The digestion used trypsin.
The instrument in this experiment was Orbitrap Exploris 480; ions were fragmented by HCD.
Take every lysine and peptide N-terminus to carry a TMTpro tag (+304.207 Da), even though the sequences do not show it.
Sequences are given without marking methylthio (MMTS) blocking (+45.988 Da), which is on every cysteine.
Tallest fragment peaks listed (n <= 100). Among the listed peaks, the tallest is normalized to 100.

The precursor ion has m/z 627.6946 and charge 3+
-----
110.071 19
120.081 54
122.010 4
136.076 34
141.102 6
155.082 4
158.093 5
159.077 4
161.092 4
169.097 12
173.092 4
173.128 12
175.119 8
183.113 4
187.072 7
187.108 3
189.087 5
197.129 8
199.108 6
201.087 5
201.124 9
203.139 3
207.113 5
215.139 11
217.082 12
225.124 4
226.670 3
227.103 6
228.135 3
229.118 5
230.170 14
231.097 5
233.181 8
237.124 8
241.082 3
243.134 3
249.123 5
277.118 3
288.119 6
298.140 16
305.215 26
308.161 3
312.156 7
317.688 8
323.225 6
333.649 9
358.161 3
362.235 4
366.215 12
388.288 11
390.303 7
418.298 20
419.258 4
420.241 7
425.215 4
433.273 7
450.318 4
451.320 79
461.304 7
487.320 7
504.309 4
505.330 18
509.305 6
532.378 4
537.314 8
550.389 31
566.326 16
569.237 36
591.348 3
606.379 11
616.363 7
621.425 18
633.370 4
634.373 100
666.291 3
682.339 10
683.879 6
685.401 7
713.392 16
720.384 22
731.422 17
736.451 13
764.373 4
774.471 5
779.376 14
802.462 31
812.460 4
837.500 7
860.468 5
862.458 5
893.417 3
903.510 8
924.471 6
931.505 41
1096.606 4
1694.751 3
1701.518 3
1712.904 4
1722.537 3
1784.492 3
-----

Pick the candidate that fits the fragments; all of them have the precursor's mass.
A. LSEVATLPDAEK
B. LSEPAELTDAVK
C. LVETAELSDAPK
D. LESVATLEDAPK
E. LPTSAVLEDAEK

(B)
How many b and y ions match? 4 for A, 12 for B, 2 for C, 3 for D and 4 for E.

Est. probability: 0.99
Ions assigned: 634.373 [b3], 451.320 [y1], 931.505 [b6], 802.462 [b5], 550.389 [y2], 305.215 [cleaved tag], 418.298 [b1], 505.330 [b2], 621.425 [y3], 731.422 [b4], 298.140 [EPA internal], 736.451 [y4], 606.379 [a3], 903.510 [a6], 390.303 [a1], 837.500 [y5], 616.363 [b3-18], 487.320 [b2-18], 288.119 [TDA internal], 774.471 [a5], 532.378 [y2-18], 419.258 [y5^2]